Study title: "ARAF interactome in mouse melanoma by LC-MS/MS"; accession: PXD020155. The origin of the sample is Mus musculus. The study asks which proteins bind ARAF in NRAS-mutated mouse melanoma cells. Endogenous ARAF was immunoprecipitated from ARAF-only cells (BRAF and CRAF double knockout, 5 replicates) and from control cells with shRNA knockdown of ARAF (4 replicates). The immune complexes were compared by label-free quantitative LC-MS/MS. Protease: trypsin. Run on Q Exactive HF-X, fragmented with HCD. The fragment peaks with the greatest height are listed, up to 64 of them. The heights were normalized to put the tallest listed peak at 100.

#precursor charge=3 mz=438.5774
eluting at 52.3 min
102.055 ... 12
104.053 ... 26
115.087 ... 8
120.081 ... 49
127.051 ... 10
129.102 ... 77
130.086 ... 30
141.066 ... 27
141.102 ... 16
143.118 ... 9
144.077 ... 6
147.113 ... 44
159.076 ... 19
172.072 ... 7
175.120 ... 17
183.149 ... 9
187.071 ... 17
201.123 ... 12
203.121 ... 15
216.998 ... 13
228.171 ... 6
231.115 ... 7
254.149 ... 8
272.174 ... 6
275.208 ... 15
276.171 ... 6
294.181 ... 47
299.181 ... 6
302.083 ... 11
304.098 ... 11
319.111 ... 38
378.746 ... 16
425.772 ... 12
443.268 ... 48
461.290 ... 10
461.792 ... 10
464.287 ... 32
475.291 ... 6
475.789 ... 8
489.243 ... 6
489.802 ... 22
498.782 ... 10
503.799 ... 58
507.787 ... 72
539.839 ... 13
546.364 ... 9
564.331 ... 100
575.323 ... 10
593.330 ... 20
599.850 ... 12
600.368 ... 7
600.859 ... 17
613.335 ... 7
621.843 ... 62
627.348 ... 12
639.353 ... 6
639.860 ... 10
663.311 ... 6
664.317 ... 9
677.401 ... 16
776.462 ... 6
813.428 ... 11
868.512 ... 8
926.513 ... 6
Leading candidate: ADIEERLAQLR
Est. probability: 99%
Mods: none; Mass error: +0.3 ppm; Intensity explained: 31%; Cleavages seen: 6 of 10; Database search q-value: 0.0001; Protein: Plectin (Plec, Q9QXS1); Protein positions: 2034-2044; Organism: Mus musculus; Residues the ladder does not order: R6-L10
Labelled peaks:
| m/z | ion |
|---|---|
| 102.055 | imm(E) |
| 159.076 | a2 |
| 175.120 | y1 |
| 187.071 | b2 |
| 378.746 | y6^2 |
| 443.268 | y7^2 |
| 498.782 | y8-18^2 |
| 507.787 | y8^2 |
| 564.331 | y9^2 |
| 613.335 | y10-17^2 |
| 621.843 | y10^2 |